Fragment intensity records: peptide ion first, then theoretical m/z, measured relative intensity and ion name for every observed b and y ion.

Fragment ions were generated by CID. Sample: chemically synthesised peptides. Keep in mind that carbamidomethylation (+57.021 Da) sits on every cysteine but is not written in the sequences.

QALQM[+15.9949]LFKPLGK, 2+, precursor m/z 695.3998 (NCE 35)
200.103 [1] <b2>
204.134 [7] <y2>
313.187 [12] <b3>
317.218 [5] <y3>
345.221 [1] <y6²⁺>
414.271 [100] <y4>
441.246 [3] <b4>
475.281 [5] <y8²⁺>
537.294 [2] <b9²⁺>
539.310 [9] <y9²⁺>
542.366 [42] <y5>
588.281 [4] <b5>
593.836 [10] <b10²⁺>
595.852 [25] <y10²⁺>
622.347 [25] <b11²⁺>
631.370 [10] <y11²⁺>
689.434 [14] <y6>
701.365 [4] <b6>
802.519 [24] <y7>
848.433 [18] <b7>
949.554 [23] <y8>
976.528 [17] <b8>
1073.581 [1] <b9>
1077.613 [13] <y9>
1186.665 [7] <b10>
1190.697 [9] <y10>
1243.687 [3] <b11>
1261.734 [5] <y11>

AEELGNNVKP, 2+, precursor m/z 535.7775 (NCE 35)
201.087 [12] <b2>
244.166 [42] <y2>
286.164 [1] <y5²⁺>
330.130 [17] <b3>
343.234 [7] <y3>
371.216 [2] <y7²⁺>
435.738 [33] <y8²⁺>
443.214 [19] <b4>
457.277 [7] <y4>
478.246 [28] <b9²⁺>
500.235 [12] <b5>
500.259 [12] <y9²⁺>
571.320 [7] <y5>
614.278 [6] <b6>
628.341 [33] <y6>
728.321 [5] <b7>
741.425 [15] <y7>
827.389 [57] <b8>
870.468 [17] <y8>
955.484 [100] <b9>

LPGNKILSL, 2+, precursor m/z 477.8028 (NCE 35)
132.102 [1] <y1>
211.144 [3] <b2>
219.134 [12] <y2>
255.655 [1] <b5²⁺>
268.166 [1] <b3>
287.202 [1] <y5²⁺>
312.197 [1] <b6²⁺>
332.218 [2] <y3>
344.224 [1] <y6²⁺>
368.739 [1] <b7²⁺>
372.734 [1] <y7²⁺>
382.208 [1] <b4>
412.255 [6] <b8²⁺>
421.261 [100] <y8²⁺>
445.302 [1] <y4>
510.303 [3] <b5>
573.397 [1] <y5>
623.388 [7] <b6>
687.440 [1] <y6>
736.472 [16] <b7>
744.461 [17] <y7>
823.504 [4] <b8>
841.514 [8] <y8>

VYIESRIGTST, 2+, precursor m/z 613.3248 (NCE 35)
207.098 [3] <y2>
263.139 [13] <b2>
308.145 [1] <y3>
365.167 [4] <y4>
376.223 [6] <b3>
431.245 [1] <b7²⁺>
478.251 [11] <y5>
482.259 [12] <y9²⁺>
505.266 [14] <b4>
510.280 [4] <b9²⁺>
553.796 [100] <b10²⁺>
563.791 [14] <y10²⁺>
592.298 [7] <b5>
634.352 [3] <y6>
721.384 [12] <y7>
748.399 [11] <b6>
850.427 [18] <y8>
861.483 [15] <b7>
918.504 [5] <b8>
963.511 [23] <y9>
1019.552 [10] <b9>
1106.584 [7] <b10>
1126.574 [1] <y10>

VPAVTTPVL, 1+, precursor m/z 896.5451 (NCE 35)
268.166 [16] <b3>
328.223 [28] <y3>
367.234 [15] <b4>
429.271 [18] <y4>
468.282 [18] <b5>
530.318 [8] <y5>
569.329 [100] <b6>
629.387 [6] <y6>
666.382 [9] <b7>
700.424 [2] <y7>
765.451 [88] <b8>
797.477 [9] <y8>

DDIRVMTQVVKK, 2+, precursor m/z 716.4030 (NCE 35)
231.061 [1] <b2>
275.208 [2] <y2>
344.145 [1] <b3>
374.276 [2] <y3>
416.205 [1] <b7²⁺>
417.249 [1] <y7²⁺>
473.345 [1] <y4>
480.234 [1] <b8²⁺>
500.246 [2] <b4>
529.769 [2] <b9²⁺>
579.303 [1] <b10²⁺>
599.315 [1] <b5>
601.376 [100] <y10²⁺>
601.403 [100] <y5>
643.350 [1] <b11²⁺>
658.890 [11] <y11²⁺>
702.451 [1] <y6>
730.355 [1] <b6>
831.403 [1] <b7>
833.491 [1] <y7>
932.560 [2] <y8>
959.461 [7] <b8>
1058.530 [8] <b9>
1088.661 [1] <y9>
1157.598 [14] <b10>
1201.745 [1] <y10>
1285.693 [5] <b11>